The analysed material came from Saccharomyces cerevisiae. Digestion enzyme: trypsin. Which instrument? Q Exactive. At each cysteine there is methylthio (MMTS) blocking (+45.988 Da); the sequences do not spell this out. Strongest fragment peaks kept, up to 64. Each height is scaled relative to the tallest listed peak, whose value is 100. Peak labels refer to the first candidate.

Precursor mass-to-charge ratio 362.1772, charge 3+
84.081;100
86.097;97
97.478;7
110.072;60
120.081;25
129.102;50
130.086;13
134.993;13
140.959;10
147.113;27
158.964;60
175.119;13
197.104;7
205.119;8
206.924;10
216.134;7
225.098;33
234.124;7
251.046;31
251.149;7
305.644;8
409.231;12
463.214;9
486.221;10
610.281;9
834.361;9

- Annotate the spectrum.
  - y1 +K, 147.113
- y4 +DNS, 463.214
- y5 +F, 610.281
- y5(2+), 305.644
- y8(2+) +HSH, 486.221
- b2 +LH, 251.149
- y1-H2O, 129.102
- y1-NH3, 130.086
- y2-H2O, 216.134
- internal-HS-CO, 197.104
- internal-HS, 225.098
- immonium K-NH3, 84.081
- immonium L/I, 86.097
- immonium H, 110.072
- immonium F, 120.081

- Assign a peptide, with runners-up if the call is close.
  LHSHFDNSK (confidence 0.99)

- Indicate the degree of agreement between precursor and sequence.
  Error 0.0 ppm vs. calculated m/z 362.1772.

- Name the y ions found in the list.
  y1, y4, y5 and y8.

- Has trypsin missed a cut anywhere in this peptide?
  It has none.

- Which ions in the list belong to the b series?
  b2.